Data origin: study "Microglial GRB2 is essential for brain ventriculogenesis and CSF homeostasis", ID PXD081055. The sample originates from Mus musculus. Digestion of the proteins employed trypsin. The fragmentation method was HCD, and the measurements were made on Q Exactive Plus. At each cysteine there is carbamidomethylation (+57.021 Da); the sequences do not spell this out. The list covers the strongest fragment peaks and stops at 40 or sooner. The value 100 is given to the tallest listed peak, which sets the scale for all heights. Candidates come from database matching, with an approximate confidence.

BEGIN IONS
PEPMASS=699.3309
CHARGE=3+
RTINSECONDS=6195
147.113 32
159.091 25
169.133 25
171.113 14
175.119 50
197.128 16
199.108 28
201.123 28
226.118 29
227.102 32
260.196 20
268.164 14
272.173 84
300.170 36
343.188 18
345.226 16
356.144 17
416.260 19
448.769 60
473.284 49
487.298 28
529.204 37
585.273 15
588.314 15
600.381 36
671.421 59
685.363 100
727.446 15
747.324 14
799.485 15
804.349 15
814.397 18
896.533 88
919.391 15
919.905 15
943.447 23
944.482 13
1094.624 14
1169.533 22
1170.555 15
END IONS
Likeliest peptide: WIVPGGGMEPEEEPDGAAVR
Match probability: 0.99
Other candidates: none
PTMs: none
Formula: C91H138N24O31S
Precursor mass error: +1.3 ppm
Intensity explained: 56%
Bond coverage: 10 of 19
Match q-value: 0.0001
From protein: Diphosphoinositol polyphosphate phosphohydrolase 3-alpha (Nudt10, P0C027)
Location: 45-64
Taxon: Mus musculus
Assignments:
159.091 immonium W
169.133 int. VP-CO
171.113 int. AV
175.119 y1+
197.128 int. VP
199.108 int. EP-CO
227.102 int. EP
272.173 a2+
300.170 b2+
343.188 y7++
345.226 y3+
356.144 int. EPE
416.260 y4+
473.284 y5+
529.204 int. PGGGME
585.273 y11++
588.314 y6+
685.363 y7+
814.397 y8+
943.447 y9+
1169.533 y11+